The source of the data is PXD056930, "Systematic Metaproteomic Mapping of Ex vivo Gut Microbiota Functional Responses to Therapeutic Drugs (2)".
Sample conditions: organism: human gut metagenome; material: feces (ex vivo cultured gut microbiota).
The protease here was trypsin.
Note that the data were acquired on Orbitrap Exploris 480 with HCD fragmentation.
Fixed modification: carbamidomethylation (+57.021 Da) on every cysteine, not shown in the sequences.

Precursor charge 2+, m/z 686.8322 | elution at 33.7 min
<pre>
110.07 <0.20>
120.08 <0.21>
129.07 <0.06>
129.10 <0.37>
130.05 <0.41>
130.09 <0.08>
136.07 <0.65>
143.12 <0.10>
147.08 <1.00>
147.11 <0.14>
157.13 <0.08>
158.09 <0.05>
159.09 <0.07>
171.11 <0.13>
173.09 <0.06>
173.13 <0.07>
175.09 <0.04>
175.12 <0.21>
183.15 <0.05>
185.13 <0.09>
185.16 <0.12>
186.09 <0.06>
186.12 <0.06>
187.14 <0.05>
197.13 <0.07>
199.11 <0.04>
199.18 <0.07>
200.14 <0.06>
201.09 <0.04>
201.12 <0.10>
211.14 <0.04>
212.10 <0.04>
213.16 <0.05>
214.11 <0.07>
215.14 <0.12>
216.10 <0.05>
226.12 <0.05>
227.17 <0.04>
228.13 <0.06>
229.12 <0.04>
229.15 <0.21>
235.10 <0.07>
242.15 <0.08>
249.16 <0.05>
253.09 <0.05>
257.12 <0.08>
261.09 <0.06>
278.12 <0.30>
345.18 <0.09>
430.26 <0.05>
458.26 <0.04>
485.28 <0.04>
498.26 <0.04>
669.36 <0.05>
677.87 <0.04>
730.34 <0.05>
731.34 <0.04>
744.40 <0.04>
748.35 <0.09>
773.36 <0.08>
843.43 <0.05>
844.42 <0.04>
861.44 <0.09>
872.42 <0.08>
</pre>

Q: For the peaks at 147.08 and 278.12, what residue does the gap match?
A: Gap: 131.04 | Match: methionine (M) | Residue mass: 131.04

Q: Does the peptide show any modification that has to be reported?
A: No modifications to list.

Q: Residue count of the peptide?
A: Number of residues: 12.

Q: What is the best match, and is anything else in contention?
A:
- IAGQQSYIYAMQ (99%)

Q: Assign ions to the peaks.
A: 147.08 y1, 278.12 y2, 185.13 b2, 242.15 b3, 498.26 b5, 748.35 b7, 861.44 b8, 129.07 y1-H2O, 130.05 y1-NH3, 261.09 y2-NH3, 730.34 b7-H2O, 731.34 b7-NH3, 843.43 b8-H2O, 844.42 b8-NH3, 157.13 a2, 158.09 internal GQ-CO, 186.09 internal GQ, 216.10 internal QS, 235.10 internal YA, 257.12 internal QQ, 136.07 imm. Y

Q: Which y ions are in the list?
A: y1 and y2.

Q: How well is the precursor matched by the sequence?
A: Calc. m/z 686.8319, error +0.4 ppm.

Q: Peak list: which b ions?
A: b2, b3, b5, b7 and b8.

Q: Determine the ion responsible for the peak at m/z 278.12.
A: m/z 278.12, ion y2, the last 2 residues (MQ), charge 1+.